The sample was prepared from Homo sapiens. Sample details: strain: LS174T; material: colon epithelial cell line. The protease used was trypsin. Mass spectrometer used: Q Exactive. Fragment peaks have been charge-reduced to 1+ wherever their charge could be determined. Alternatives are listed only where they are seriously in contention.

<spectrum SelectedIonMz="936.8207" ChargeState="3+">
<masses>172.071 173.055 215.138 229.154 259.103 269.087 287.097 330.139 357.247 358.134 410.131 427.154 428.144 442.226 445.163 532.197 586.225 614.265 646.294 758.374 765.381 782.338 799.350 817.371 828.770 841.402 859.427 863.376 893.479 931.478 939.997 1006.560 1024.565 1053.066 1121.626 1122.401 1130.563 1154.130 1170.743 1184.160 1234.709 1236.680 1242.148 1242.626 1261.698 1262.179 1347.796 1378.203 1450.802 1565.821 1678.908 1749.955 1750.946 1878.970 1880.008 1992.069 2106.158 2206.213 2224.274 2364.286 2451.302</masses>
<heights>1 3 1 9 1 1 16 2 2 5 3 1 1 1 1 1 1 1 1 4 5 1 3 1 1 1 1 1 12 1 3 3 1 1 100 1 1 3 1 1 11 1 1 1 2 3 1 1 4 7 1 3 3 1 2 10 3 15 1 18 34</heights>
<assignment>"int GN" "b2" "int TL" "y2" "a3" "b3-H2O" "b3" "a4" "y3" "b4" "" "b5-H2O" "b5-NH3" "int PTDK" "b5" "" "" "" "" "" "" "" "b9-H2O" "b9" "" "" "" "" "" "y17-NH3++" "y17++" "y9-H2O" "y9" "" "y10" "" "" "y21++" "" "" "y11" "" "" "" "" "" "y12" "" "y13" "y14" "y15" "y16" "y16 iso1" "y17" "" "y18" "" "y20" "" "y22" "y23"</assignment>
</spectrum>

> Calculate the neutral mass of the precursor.
2807.440 Da. Working: subtract the proton mass 1.00728 from the m/z, then multiply by 3.

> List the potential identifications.
DGNASGTTLLEALDCILPPTRPTDKPL, probability 0.99

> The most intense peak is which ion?
Peak at m/z 1121.626, assigned y10: the last 10 residues (PPTRPTDKPL), charge 1+.

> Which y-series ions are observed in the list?
y2, y3, y9, y10, y11, y12, y13, y14, y15, y16, y17, y18, y20, y21, y22 and y23.